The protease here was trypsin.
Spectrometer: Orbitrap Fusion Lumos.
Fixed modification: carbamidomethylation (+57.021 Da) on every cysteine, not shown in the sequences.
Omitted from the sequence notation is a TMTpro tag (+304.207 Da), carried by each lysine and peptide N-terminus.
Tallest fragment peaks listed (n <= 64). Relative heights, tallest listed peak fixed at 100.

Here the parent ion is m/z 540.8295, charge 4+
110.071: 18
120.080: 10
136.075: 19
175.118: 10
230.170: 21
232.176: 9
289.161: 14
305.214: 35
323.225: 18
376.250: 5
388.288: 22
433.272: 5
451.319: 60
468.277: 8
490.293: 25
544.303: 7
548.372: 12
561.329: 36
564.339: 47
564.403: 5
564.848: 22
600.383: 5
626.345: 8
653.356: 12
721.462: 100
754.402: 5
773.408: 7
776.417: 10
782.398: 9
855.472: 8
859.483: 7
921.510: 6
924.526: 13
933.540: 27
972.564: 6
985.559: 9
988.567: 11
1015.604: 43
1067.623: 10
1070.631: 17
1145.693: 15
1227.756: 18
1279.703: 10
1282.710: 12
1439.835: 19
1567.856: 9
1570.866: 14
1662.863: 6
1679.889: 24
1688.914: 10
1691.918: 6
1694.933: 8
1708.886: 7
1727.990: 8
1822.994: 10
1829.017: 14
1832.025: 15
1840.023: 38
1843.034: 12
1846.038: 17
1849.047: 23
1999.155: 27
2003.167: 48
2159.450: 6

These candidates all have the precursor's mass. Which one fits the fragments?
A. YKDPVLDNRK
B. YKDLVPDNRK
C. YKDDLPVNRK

B: YKDLVPDNRK. Matched ions (b and y): 6 for A, 9 for B and 6 for C.

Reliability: very high
Fragment assignments: 136.075 [immonium Y], 305.214 [tag ion], 451.319 [y1], 468.277 [b1], 564.848 [b4²⁺], 721.462 [y3], 933.540 [y5], 1015.604 [b3], 1145.693 [y7], 1227.756 [b5], 1439.835 [b7]